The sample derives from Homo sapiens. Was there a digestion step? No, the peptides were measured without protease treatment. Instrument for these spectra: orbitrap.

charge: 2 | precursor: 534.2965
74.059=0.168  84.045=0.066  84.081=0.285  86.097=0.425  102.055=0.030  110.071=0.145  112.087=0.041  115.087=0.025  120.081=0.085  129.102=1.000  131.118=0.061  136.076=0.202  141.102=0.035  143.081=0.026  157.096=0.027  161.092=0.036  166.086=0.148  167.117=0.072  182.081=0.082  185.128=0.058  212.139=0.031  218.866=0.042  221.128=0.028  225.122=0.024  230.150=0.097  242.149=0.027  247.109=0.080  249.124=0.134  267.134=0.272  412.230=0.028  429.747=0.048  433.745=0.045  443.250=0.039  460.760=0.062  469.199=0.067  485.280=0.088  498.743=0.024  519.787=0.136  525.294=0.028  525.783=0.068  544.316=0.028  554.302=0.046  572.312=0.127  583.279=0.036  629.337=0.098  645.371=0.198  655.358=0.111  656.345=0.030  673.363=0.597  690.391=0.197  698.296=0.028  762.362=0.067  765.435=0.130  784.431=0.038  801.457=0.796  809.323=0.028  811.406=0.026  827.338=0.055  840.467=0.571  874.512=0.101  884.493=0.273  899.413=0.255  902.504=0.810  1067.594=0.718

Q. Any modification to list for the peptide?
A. The answer is no.

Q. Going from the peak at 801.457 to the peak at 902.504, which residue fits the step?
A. It works out to 101.047, which fits threonine (T) (residue mass 101.048).

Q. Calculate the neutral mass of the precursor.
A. Evaluating 2 × (m/z − 1.00728) gives 1066.578 Da.

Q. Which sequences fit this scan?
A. RISQSTKTF 99%

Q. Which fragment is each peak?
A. imm(T) at 74.059 | imm(Q-NH3) at 84.045 | imm(K-NH3) at 84.081 | imm(L/I) at 86.097 | imm(R-NH3) at 112.087 | imm(F) at 120.081 | y1+ at 166.086 | internal TK-H2O at 212.139 | internal TK at 230.150 | y2-H2O+ at 249.124 | y2+ at 267.134 | b4+ at 485.280 | precursor-H2O++ at 525.294 | precursor-NH3++ at 525.783 | a5+ at 544.316 | b5-H2O+ at 554.302 | b5+ at 572.312 | a6+ at 645.371 | b6-H2O+ at 655.358 | b6+ at 673.363 | b7-NH3+ at 784.431 | b7+ at 801.457 | a8+ at 874.512 | b8-H2O+ at 884.493 | b8+ at 902.504

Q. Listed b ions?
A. b4, b5, b6, b7 and b8.

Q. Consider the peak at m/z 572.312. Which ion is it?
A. The m/z 572.312 peak is b5+, meaning the first 5 residues (RISQS), charge 1+.

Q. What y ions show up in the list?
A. y1 and y2.

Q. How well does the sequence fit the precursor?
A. Theoretical m/z 534.2958; mass error +1.3 ppm.